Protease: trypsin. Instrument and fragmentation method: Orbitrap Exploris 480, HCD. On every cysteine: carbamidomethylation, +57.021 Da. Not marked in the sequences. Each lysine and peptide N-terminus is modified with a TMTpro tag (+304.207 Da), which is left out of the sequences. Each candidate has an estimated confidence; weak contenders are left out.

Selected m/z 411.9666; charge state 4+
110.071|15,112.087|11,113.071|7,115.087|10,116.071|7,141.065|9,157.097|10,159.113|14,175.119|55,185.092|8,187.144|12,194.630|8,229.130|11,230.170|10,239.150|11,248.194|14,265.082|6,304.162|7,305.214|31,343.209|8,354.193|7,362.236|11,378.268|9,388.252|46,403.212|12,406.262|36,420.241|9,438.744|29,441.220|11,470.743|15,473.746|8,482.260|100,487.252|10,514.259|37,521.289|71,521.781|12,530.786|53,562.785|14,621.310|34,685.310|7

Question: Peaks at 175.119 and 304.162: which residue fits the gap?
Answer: It works out to 129.043, which fits glutamate (E) (residue mass 129.043).

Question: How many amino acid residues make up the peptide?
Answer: Length: 11 residues.

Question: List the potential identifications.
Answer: TDPSVRPM[Oxidation]HER [99%]

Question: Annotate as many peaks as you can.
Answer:
Imm-H 110.071
Imm-R-NH3 112.087
y1 175.119
y2 304.162
intact tag 305.214
int SVR 343.209
a1 378.268
b1 406.262
y7-CH4SO++ 438.744
y3 441.220
y7++ 470.743
y8-CH4SO++ 482.260
y8++ 514.259
b2 521.289
y9-CH4SO++ 530.786
y9++ 562.785
y5-CH4SO 621.310
y5 685.310

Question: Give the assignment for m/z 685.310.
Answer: The peak at m/z 685.310 belongs to y5, i.e. the last 5 residues (PMHER), charge 1+.